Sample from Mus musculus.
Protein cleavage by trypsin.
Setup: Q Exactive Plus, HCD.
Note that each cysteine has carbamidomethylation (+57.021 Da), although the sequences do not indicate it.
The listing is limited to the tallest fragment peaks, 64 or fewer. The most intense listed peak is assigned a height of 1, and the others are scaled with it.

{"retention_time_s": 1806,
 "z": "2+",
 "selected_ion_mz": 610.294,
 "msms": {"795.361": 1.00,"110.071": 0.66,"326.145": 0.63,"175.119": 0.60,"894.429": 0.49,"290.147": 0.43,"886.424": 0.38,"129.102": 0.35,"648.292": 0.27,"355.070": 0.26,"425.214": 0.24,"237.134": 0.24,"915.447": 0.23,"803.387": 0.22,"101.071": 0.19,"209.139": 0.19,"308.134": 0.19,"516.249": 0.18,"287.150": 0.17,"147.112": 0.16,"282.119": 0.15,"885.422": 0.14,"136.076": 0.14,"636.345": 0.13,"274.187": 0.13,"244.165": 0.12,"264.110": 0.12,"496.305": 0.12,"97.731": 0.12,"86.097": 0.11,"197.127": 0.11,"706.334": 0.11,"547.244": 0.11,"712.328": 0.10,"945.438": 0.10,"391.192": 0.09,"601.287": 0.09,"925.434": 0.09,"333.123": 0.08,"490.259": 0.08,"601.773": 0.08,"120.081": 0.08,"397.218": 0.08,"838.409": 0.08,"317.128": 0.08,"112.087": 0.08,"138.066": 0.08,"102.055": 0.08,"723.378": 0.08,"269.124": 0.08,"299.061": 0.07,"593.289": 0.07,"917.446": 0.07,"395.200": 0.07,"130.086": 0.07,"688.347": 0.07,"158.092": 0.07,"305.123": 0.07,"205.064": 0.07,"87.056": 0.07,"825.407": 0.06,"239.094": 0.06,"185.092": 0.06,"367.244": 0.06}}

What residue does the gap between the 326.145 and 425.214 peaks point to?
The separation is 99.069, consistent with valine (V) at residue mass 99.068.

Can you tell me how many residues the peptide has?
11 residues long.

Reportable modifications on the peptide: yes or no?
None.

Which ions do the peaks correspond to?
y1 +R	175.119
y2 +D	290.147
y5 +AAD	547.244
y6 +T	648.292
y7 +F	795.361
y8 +V	894.429
y9 2+ +H	516.249
b3 +STH	326.145
b4 +V	425.214
y1-NH3	158.092
b3-H2O	308.134
a4	397.218
prec-H2O 2+	601.287
prec-NH3 2+	601.773
int. HV-CO	209.139
int. HV	237.134
H immonium	110.071
R-NH3 immonium	112.087
F immonium	120.081

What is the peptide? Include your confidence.
STHVFTAADDR, probability 0.90

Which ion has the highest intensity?
The m/z 795.361 peak is y7, meaning the last 7 residues (FTAADDR), charge 1+.

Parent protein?
Kinesin-like protein KIF21A (Kif21a, Q9QXL2), residues 1634 to 1644.